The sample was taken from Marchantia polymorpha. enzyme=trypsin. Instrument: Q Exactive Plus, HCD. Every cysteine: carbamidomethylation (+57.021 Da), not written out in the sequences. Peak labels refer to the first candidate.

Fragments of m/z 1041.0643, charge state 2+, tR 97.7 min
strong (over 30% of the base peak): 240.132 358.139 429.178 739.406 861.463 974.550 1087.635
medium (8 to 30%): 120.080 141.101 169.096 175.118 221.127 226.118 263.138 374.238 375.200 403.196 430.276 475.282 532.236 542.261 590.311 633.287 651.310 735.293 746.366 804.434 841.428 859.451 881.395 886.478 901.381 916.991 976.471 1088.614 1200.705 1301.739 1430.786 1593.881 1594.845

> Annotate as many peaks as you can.
374.238 (y3 +NLK) | 475.282 (y4 +T) | 590.311 (y5 +D) | 804.434 (y7 +TI) | 861.463 (y8 +G) | 974.550 (y9 +L) | 1087.635 (y10 +L) | 1200.705 (y11 +L) | 1301.739 (y12 +T) | 1430.786 (y13 +E) | 1593.881 (y14 +Y) | 916.991 (y17++ +PAA) | 651.310 (b6) | 881.395 (b8 +ET) | 859.451 (y16-H2O++) | 633.287 (b6-H2O) | 976.471 (b9-H2O) | 221.127 (a2) | 141.101 (int PA-CO) | 169.096 (int PA) | 240.132 (int PAA) | 403.196 (int PAAY) | 532.236 (int PAAYE) | 120.080 (imm. F)

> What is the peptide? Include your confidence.
1. FTPAAYETLLLGTIDTNLK - 0.99